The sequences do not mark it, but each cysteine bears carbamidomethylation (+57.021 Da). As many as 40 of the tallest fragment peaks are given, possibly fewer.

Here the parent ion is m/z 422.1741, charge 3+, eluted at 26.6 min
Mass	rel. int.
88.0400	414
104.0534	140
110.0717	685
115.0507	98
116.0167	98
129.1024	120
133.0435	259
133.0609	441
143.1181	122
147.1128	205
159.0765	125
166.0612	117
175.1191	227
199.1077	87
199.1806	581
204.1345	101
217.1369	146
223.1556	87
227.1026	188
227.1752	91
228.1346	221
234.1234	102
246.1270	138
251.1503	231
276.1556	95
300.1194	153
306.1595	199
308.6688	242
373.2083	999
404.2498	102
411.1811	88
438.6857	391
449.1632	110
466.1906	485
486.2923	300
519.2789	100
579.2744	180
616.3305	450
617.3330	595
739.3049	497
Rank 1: DCLHCICMR, 0.99
Mods: only the fixed ones; Monoisotopic mass: 1263.4981 Da; Precursor mass error: +1.9 ppm; Backbone bonds with an ion: 6 of 8; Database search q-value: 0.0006; Neutral mass: 1263.500 Da; Cleavage: one end was not made by the enzyme
Ions assigned:
y1 175.1191
y2 306.1595
y3 466.1906
y4 579.2744
y5 739.3049
y6²⁺ 438.6857
y3-NH3 449.1632
a1 88.0400
int CLH 411.1811
M immonium 104.0534
H immonium 110.0717
C(cam) immonium 133.0435

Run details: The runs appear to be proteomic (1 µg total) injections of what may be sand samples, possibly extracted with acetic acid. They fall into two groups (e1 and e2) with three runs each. enzyme=trypsin. Fragmentation method: HCD.